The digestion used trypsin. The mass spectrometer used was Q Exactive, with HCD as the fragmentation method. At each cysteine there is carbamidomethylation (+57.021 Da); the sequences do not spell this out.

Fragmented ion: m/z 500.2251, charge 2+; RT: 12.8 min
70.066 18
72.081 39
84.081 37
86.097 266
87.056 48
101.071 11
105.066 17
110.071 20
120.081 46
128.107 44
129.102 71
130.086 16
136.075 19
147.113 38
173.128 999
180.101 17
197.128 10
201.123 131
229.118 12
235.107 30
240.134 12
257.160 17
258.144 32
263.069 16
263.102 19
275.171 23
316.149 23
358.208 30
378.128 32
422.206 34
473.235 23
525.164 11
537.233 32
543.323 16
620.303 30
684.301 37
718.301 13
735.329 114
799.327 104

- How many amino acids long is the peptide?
  A total of 8 residues.

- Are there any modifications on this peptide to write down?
  Yes. What should be reported: oxidation on M6.

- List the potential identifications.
  SIDFDM(ox)QK
Estimated confidence: high, 99%
Not ruled out: none

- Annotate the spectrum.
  {"84.08": "imm K-NH3", "86.10": "imm L/I", "101.07": "imm Q", "120.08": "imm F", "129.10": "y1-H2O", "130.09": "y1-NH3", "147.11": "y1", "173.13": "a2", "201.12": "b2", "229.12": "internal ID", "235.11": "internal DF-CO", "257.16": "y2-H2O", "258.14": "y2-NH3", "263.07": "internal DM(ox)", "263.10": "internal DF", "275.17": "y2", "316.15": "b3", "358.21": "y3-CH4SO", "378.13": "internal DFD", "422.21": "y3", "473.24": "y4-CH4SO", "525.16": "internal DFDM(ox)", "537.23": "y4", "620.30": "y5-CH4SO", "684.30": "y5", "735.33": "y6-CH4SO", "799.33": "y6"}

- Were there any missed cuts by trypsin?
  No missed sites.

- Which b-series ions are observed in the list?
  b2 and b3.